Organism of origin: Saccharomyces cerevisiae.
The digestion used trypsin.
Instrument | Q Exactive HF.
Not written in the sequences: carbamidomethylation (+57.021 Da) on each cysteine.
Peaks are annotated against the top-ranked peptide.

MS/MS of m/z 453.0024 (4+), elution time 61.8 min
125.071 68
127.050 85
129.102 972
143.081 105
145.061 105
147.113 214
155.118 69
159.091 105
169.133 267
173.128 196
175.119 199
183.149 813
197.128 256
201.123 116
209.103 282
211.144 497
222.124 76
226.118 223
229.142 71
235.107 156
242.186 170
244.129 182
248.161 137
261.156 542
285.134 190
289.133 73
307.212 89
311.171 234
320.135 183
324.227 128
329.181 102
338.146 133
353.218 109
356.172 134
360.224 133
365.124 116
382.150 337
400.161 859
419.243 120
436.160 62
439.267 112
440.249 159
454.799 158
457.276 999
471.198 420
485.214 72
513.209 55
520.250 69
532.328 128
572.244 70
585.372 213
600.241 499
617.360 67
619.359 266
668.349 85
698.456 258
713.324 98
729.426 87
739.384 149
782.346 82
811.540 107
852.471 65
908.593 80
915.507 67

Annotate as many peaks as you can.
y1-H2O: 129.102
y1: 147.113
int(PV-CO): 169.133
int(LS-CO): 173.128
int(PL-CO): 183.149
int(PV): 197.128
int(LS): 201.123
int(HA): 209.103
int(PL): 211.144
y4++: 229.142
a2: 235.107
int(LK): 242.186
y2-NH3: 244.129
y2: 261.156
int(FH): 285.134
int(PVN): 311.171
int(HAE-H2O): 320.135
int(PLL): 324.227
int(HAE): 338.146
int(FHA): 356.172
y3: 360.224
b3-H2O: 382.150
b3: 400.161
y4-H2O: 439.267
y4-NH3: 440.249
y8++: 454.799
y4: 457.276
b4: 471.198
int(FHAE): 485.214
a5: 572.244
y5: 585.372
b5: 600.241
b12-NH3++: 668.349
y6: 698.456
b6: 713.324
b7-H2O: 782.346
y7: 811.540
y8: 908.593

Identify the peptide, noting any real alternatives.
1. DFHAELSTPLLKPVNK 99%

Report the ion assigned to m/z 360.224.
The ion at m/z 360.224 is y3, corresponding to the last 3 residues (VNK), charge 1+.